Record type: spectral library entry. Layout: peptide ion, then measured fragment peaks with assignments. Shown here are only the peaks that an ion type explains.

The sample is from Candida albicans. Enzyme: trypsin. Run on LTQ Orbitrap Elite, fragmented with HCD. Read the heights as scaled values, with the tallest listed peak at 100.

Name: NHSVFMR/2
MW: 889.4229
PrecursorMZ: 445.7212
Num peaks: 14
110.072 100 H immonium
120.082 50 F immonium
158.093 13 y1-NH3+
175.120 45 y1+
224.116 9 a2+
235.084 44 b2-NH3+
252.111 31 b2+
289.134 8 y2-NH3+
379.694 10 y6-H2O++
388.698 8 y6++
436.202 8 y3-NH3+
453.230 14 y3+
552.301 19 y4+
639.332 57 y5+
P(correct): 99%

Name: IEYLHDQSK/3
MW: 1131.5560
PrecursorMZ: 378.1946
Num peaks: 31
102.056 7 E immonium
110.072 100 H immonium
129.103 53 y1-H2O+
130.087 22 y1-NH3+
136.076 43 Y immonium
147.114 22 y1+
215.140 11 a2+
216.135 4 y2-H2O+
223.157 3 int(LH-CO)
234.146 11 y2+
243.132 2 b2+
244.094 4 int(DQ)
251.152 7 int(LH)
253.094 15 int(HD)
265.120 33 int(EY-CO)
275.104 4 int(EY-H2O)
293.115 7 int(EY)
307.650 18 y5++
344.195 7 y3-H2O+
345.176 7 y3-NH3+
362.205 8 y3+
364.192 9 y6++
366.180 4 int(LHD)
381.154 5 int(HDQ)
445.726 4 y7++
468.186 4 int(HDQS)
477.233 18 y4+
501.241 7 y8-H2O++
596.285 3 y5-H2O+
614.293 28 y5+
727.378 11 y6+
P(correct): 99%

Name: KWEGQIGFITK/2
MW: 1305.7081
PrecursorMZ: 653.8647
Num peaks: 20
101.072 7 Q immonium
101.108 8 a1+
120.082 35 F immonium
129.103 100 y1-H2O+
130.087 12 y1-NH3+
147.113 23 y1+
159.092 8 W immonium
230.151 4 y2-H2O+
248.162 16 y2+
298.156 6 b2-NH3+
361.245 4 y3+
428.215 3 int(EGQI)
565.338 6 y5+
661.391 7 y6-NH3+
678.424 3 y6+
863.502 6 y8+
946.481 5 b8+
992.546 9 y9+
1059.573 3 b9+
1178.629 7 y10+
P(correct): 99%

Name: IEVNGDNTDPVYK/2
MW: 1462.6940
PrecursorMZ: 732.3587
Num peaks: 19
102.056 8 E immonium
129.103 29 y1-H2O+
130.087 14 y1-NH3+
136.076 22 Y immonium
147.113 29 y1+
215.140 66 a2+
243.135 100 b2+
310.178 31 y2+
342.206 5 b3+
360.194 7 int(PVY)
506.301 76 y4+
621.332 8 y5+
722.371 11 y6+
836.420 9 y7+
951.442 6 y8+
1008.469 21 y9+
1105.482 6 y10-NH3+
1122.512 22 y10+
1221.583 15 y11+
P(correct): 99%

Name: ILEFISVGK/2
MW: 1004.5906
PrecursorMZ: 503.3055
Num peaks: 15
102.056 12 E immonium
120.082 100 F immonium
129.103 61 y1-H2O+
130.087 25 y1-NH3+
147.114 42 y1+
187.109 8 y2-NH3+
199.182 79 a2+
204.135 33 y2+
227.177 32 b2+
303.204 18 y3+
390.241 32 y4+
650.389 22 y6+
761.427 8 y7-H2O+
779.434 33 y7+
892.520 17 y8+
P(correct): 99%